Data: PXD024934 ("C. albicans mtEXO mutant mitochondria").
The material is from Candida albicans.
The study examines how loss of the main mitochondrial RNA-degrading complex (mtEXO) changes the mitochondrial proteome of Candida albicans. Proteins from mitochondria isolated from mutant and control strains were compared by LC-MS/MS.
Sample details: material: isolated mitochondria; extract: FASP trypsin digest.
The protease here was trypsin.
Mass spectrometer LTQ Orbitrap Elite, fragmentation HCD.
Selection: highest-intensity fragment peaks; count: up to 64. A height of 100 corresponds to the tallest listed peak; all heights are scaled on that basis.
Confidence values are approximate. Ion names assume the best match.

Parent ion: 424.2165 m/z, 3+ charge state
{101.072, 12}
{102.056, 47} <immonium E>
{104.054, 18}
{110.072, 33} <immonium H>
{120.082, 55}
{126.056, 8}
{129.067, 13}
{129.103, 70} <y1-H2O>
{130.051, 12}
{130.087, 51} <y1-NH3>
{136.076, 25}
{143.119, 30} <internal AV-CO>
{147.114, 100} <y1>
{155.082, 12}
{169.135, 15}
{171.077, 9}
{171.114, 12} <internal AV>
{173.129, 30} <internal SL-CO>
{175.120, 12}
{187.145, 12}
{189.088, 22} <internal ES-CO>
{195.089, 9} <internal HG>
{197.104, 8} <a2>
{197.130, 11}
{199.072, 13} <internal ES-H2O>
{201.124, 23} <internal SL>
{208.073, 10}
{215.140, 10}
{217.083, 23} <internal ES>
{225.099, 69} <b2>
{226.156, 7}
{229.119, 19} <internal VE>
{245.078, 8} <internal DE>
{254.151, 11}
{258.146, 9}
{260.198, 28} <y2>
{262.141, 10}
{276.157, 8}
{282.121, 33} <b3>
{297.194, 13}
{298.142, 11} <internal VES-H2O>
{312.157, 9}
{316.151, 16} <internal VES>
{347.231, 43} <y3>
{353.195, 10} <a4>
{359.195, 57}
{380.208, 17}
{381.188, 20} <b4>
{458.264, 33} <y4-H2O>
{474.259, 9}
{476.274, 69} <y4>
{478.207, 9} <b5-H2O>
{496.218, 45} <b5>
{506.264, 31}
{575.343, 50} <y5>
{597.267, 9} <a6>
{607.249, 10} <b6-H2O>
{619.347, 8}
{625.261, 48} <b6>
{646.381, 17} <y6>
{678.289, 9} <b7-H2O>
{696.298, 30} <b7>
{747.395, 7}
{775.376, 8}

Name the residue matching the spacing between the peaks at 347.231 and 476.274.
The residue matching the gap of 129.043 is glutamate (E), residue mass 129.043.

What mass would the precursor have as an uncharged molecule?
Applying (m/z − 1.00728) × 3 yields 1269.628 Da.

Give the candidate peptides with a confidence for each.
SHGVDEAVESLK
ID confidence: high, 99%

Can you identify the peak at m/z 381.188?
That peak, m/z 381.188, is b4: the first 4 residues (SHGV), charge 1+.